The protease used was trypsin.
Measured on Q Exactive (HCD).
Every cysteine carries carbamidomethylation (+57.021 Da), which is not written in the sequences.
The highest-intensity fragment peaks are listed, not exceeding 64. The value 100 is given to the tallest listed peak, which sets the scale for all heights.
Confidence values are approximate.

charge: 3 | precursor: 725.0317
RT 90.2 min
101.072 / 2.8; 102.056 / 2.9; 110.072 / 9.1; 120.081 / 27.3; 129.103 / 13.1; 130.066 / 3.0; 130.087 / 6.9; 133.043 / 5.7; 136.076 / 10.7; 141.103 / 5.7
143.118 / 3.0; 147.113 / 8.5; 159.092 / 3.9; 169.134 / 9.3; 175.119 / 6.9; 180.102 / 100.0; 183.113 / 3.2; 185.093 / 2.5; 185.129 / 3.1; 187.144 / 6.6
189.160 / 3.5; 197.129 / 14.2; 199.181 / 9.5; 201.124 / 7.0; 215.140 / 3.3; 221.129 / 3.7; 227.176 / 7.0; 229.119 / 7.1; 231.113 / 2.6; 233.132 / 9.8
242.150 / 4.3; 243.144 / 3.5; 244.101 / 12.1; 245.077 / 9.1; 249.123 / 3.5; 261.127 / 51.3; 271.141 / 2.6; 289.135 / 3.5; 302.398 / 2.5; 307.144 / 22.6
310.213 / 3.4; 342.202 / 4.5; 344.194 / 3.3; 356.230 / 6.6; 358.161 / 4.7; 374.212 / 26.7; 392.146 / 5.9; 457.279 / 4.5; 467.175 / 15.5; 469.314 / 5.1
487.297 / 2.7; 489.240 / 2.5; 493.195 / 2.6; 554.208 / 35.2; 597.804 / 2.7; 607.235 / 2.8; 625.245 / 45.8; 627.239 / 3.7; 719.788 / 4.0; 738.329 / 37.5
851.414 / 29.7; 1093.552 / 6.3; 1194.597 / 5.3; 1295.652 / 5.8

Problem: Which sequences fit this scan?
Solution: IM(ox)LLDEFTTK(gg)LLASCCK, probability 99%

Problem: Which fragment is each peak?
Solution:
| m/z | ion |
|---|---|
| 147.113 | y1 |
| 307.144 | y2 |
| 467.175 | y3 |
| 554.208 | y4 |
| 625.245 | y5 |
| 738.329 | y6 |
| 851.414 | y7 |
| 1093.552 | y8 |
| 1194.597 | y9 |
| 597.804 | y9^2 |
| 1295.652 | y10 |
| 261.127 | b2 |
| 374.212 | b3 |
| 487.297 | b4 |
| 129.103 | y1-18 |
| 130.087 | y1-17 |
| 289.135 | y2-18 |
| 607.235 | y5-18 |
| 197.129 | b2-64 |
| 310.213 | b3-64 |
| 233.132 | a2 |
| 185.129 | int LA |
| 199.181 | int LL-28 |
| 201.124 | int LD-28 |
| 221.129 | int FT-28 |
| 227.176 | int LL |
| 229.119 | int LD |
| 231.113 | int FT-18 |
| 245.077 | int DE |
| 249.123 | int FT |
| 342.202 | int LLD |
| 344.194 | int TK(gg) |
| 356.230 | int K(gg)L |
| 358.161 | int LDE |
| 392.146 | int DEF |
| 457.279 | int TK(gg)L |
| 469.314 | int K(gg)LL |
| 489.240 | int M(ox)LLD |
| 493.195 | int DEFT |
| 102.056 | immonium E |
| 120.081 | immonium F |
| 133.043 | immonium C(cam) |

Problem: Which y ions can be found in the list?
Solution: y1, y2, y3, y4, y5, y6, y7, y8, y9 and y10.

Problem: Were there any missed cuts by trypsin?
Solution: Count: 0.

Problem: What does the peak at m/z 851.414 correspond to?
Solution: The annotation at m/z 851.414 is y7, which stands for the last 7 residues (LLASCCK), charge 1+.

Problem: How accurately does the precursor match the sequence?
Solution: Calculated m/z 725.0282 implies an error of +4.8 ppm.